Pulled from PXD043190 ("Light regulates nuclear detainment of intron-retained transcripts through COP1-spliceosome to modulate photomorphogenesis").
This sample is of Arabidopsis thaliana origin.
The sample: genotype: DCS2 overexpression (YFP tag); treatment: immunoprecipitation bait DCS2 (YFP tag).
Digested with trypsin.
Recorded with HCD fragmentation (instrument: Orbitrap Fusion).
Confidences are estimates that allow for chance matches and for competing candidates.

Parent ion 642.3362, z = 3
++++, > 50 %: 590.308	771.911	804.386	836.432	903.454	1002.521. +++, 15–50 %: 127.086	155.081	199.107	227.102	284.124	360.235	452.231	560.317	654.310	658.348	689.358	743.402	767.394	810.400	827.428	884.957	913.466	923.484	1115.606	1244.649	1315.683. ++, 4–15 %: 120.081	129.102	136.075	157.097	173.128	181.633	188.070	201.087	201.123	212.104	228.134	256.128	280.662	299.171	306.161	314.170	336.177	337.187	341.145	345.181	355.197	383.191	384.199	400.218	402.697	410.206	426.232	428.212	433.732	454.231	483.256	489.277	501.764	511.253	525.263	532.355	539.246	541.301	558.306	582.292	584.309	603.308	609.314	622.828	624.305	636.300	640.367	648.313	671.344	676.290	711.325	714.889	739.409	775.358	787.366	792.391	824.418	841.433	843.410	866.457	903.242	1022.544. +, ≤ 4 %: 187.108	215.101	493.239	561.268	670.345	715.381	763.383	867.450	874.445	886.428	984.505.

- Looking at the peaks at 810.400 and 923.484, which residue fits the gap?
  The separation is 113.084, consistent with leucine or isoleucine (L/I) at residue mass 113.084.

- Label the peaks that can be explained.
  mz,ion
127.09,int GP-CO
129.10,a2
155.08,int GP
157.10,b2
187.11,int VD-CO
199.11,int PE-CO
201.09,int AE
215.10,int VD
227.10,int PE
228.13,int GGL
280.66,y5++
284.12,int GPE
299.17,int GGLA
314.17,int LAE
336.18,y6-H2O++
341.15,int GPEG
345.18,y6++
355.20,a4
360.24,y3
383.19,b4
402.70,y7++
452.23,y8++
454.23,int PEGGL
489.28,y4
501.76,y9++
558.31,y10++
560.32,y5
590.31,y17+++
609.31,y18+++
622.83,y11++
658.35,y12++
671.34,y6-H2O
689.36,y6
714.89,y13++
743.40,y14++
771.91,y15++
787.37,y7-NH3
792.39,b9-H2O
804.39,y7
810.40,b9
827.43,y16-H2O++
836.43,y16++
884.96,y17++
886.43,y8-NH3
903.45,y8
913.47,y18++
923.48,b10
984.51,y9-H2O
1002.52,y9
1022.54,b11
1115.61,y10
1244.65,y11
1315.68,y12

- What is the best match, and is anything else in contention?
  VGPEGGLAELVVDEAEGRK
Assignment confidence: very strong
Also possible: none